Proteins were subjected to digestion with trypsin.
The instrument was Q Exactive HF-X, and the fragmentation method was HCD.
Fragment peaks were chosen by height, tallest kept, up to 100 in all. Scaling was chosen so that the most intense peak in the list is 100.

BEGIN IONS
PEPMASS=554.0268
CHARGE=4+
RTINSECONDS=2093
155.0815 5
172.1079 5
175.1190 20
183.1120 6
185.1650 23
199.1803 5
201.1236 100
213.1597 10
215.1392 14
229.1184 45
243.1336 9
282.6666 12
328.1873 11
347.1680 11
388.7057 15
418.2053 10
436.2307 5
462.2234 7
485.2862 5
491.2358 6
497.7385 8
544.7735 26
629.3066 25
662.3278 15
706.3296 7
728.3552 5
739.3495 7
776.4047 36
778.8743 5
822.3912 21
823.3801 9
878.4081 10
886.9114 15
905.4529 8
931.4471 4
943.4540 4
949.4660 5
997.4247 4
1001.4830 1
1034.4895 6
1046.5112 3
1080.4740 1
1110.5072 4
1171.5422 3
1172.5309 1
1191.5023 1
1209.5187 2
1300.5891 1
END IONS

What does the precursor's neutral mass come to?
2212.078 Da; that is (m/z − 1.00728) times 4.

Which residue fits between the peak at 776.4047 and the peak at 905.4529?
Gap 129.0482: glutamate (E), residue mass 129.0426.

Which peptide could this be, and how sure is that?
DLVLESKQEHEEPDGGFRK (0.99)

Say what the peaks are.
185.1650: internal LV-CO; 201.1236: a_2; 213.1597: internal LV; 215.1392: internal LE-CO; 229.1184: b_2; 243.1336: internal LE; 282.6666: y_5²⁺; 328.1873: b_3; 388.7057: y_7²⁺; 629.3066: y_16³⁺; 662.3278: y_17³⁺; 776.4047: y_7; 778.8743: y_13²⁺; 822.3912: y_14²⁺; 878.4081: y_15-NH3²⁺; 886.9114: y_15²⁺; 905.4529: y_8; 943.4540: y_16²⁺; 1034.4895: y_9; 1171.5422: y_10; 1300.5891: y_11

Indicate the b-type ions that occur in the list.
b2 and b3.